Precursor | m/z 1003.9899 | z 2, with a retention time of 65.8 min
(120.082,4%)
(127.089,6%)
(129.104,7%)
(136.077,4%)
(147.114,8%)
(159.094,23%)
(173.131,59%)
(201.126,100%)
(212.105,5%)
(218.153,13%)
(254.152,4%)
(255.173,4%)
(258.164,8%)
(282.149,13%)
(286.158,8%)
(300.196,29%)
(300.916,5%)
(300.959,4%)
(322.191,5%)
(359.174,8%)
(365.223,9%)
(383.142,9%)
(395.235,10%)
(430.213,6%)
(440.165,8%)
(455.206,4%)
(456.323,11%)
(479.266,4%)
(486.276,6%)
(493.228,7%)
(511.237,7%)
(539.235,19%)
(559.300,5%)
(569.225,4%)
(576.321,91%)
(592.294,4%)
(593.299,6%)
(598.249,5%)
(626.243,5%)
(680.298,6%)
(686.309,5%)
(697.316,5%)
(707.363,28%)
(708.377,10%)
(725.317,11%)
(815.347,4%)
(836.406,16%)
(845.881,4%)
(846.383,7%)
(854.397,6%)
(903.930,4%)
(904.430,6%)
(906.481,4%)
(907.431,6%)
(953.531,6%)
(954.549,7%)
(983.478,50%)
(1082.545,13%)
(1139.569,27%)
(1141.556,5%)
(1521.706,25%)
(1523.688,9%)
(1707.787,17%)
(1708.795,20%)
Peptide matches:
1. TVVWN[Ammonia-loss]GPMGVFEMPNFAK, probability 70%
2. anything else, probability 30%
Precursor neutral mass: 2005.965 Da
Ion assignments: 120.08: F immonium; 129.10: y1-H2O; 147.11: y1; 159.09: W immonium; 173.13: a2; 201.13: b2; 212.11: internal PN; 218.15: y2; 258.16: internal VW-CO; 286.16: internal VW; 300.20: b3; 359.17: internal PNF; 365.22: y3; 383.14: internal N[Ammonia-loss]GPM; 430.21: internal PNFA; 479.27: y4; 486.28: b4; 559.30: y5-NH3; 576.32: y5; 707.36: y6; 836.41: y7; 845.88: y15-NH3 2+; 846.38: y15-NH3 2+ 13C; 854.40: y15 2+; 903.93: y16 2+; 904.43: y16 2+ 13C; 907.43: b9-H2O; 983.48: y8; 1082.55: y9; 1139.57: y10; 1521.71: y14; 1707.79: y15; 1708.80: y15 13C

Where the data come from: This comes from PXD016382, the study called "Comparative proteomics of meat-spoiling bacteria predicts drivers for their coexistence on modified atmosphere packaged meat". The sample: material: bacterial cells; medium: meat simulation medium; time: exponential growth phase. Protease used: trypsin. The instrument in this experiment was Q Exactive HF-X; ions were fragmented by HCD.